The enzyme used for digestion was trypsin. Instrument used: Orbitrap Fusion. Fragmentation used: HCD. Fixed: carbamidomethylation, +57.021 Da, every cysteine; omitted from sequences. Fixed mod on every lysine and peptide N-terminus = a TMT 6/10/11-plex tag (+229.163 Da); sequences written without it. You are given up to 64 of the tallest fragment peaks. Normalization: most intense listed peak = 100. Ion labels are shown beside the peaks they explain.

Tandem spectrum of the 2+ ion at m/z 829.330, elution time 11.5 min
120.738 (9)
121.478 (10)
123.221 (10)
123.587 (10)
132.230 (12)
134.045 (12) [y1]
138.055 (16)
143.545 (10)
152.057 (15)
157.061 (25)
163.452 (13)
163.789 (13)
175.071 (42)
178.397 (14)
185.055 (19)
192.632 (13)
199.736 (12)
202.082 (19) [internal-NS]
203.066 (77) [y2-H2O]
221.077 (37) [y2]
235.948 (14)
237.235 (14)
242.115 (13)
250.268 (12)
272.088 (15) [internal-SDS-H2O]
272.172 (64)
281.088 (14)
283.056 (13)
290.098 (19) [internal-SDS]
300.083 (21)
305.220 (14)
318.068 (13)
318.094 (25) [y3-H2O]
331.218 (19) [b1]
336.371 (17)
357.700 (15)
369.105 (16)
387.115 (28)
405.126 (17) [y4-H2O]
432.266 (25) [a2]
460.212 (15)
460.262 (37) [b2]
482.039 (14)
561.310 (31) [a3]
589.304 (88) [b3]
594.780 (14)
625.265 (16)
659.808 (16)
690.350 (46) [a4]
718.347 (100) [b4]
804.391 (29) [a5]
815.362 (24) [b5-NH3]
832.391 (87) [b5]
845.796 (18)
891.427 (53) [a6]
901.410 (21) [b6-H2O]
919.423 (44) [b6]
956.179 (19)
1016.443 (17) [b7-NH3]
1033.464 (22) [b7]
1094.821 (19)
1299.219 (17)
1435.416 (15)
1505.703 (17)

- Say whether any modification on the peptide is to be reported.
  No, none to report.

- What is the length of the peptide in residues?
  Its length is 13 residues.

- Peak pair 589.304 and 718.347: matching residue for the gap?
  The interval measures 129.043 and matches glutamate (E), residue mass 129.043.

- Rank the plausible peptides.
  TEEENSNSDSDSD [0.99]